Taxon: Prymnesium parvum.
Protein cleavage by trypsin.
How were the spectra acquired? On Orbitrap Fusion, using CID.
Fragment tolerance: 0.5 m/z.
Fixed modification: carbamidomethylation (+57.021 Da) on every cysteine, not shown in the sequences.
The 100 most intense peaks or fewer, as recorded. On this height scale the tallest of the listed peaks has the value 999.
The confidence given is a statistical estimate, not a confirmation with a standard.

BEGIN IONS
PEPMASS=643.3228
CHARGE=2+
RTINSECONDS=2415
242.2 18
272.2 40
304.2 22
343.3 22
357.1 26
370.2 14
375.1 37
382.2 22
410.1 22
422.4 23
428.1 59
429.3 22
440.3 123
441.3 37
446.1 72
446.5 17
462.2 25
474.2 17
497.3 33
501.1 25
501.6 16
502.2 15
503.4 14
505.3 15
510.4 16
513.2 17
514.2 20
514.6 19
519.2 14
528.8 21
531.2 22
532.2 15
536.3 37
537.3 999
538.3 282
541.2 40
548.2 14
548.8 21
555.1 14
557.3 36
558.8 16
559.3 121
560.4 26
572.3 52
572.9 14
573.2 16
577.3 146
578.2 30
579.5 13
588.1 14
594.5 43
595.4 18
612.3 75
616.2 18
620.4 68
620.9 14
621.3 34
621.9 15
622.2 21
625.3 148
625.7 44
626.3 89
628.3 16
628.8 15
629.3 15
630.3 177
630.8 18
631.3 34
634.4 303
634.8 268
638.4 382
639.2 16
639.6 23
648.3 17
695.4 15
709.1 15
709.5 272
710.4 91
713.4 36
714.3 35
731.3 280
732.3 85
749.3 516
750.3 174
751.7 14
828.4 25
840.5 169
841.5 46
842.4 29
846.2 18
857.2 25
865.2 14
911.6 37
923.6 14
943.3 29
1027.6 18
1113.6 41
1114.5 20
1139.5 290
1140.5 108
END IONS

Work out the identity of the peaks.
y3 = 343.3, b4-H2O = 357.1, b4 = 375.1, y4-H2O = 422.4, b5-H2O = 428.1, b5-H2O 13C = 429.3, y4 = 440.3, y4 13C = 441.3, b5 = 446.1, y5 = 537.3, y5 13C = 538.3, y11++ = 557.3, b6-H2O = 559.3, b6-H2O 13C = 560.4, b6 = 577.3, b6 13C = 578.2, b7-H2O = 630.3, prec-H2O++ = 634.4, y6 = 638.4, y7 = 709.5, y7 13C = 710.4, b8-H2O = 731.3, b8-H2O 13C = 732.3, b8 = 749.3, b8 13C = 750.3, b9-H2O = 828.4, y8 = 840.5, y8 13C = 841.5, y9 = 911.6, b10 = 943.3, y11 = 1113.6, y11 13C = 1114.5, b12 = 1139.5, b12 13C = 1140.5

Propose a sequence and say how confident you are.
ATSDAMATPPPVK - confident